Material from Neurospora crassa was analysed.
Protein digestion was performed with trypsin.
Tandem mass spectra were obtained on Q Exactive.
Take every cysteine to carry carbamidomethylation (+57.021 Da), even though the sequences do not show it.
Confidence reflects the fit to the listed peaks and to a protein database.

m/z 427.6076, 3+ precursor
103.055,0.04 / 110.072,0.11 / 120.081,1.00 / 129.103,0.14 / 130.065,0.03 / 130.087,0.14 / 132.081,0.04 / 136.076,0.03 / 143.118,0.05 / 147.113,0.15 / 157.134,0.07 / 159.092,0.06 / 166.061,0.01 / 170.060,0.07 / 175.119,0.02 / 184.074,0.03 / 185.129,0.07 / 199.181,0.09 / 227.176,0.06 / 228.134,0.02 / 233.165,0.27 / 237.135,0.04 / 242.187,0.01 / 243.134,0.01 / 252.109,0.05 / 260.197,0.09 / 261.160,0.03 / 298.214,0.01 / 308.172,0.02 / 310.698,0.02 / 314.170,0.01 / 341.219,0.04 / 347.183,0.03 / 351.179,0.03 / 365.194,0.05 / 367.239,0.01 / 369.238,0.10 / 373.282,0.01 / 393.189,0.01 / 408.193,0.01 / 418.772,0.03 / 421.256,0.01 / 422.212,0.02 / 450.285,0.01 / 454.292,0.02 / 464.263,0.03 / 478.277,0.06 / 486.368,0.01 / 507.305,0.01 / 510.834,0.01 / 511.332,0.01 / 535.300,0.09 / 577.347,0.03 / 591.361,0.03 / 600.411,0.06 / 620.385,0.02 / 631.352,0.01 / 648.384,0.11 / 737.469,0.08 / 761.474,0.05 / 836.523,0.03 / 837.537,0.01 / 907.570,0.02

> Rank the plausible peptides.
FLLAVHNLILK (99%)

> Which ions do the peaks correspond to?
| m/z | ion |
|---|---|
| 110.072 | imm. H |
| 120.081 | imm. F |
| 129.103 | y1-H2O |
| 130.087 | y1-NH3 |
| 147.113 | y1 |
| 157.134 | int. LA-CO |
| 185.129 | int. LA |
| 199.181 | int. LL-CO |
| 227.176 | int. LL |
| 228.134 | int. NL |
| 233.165 | a2 |
| 237.135 | int. VH |
| 242.187 | y2-H2O |
| 252.109 | int. HN |
| 260.197 | y2 |
| 261.160 | b2 |
| 298.214 | int. LLA |
| 308.172 | int. AVH |
| 341.219 | int. NLI |
| 351.179 | int. VHN |
| 365.194 | int. HNL |
| 369.238 | y6^2 |
| 373.282 | y3 |
| 418.772 | y7^2 |
| 421.256 | int. LAVH |
| 454.292 | y8^2 |
| 464.263 | int. VHNL |
| 478.277 | int. HNLI |
| 486.368 | y4 |
| 510.834 | y9^2 |
| 511.332 | y9^2+i |
| 600.411 | y5 |
| 737.469 | y6 |
| 907.570 | y8 |

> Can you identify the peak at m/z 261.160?
The m/z 261.160 peak is b2, meaning the first 2 residues (FL), charge 1+.

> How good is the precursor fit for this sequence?
Theory gives m/z 427.6078; the error is then -0.5 ppm.

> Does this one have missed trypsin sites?
Zero.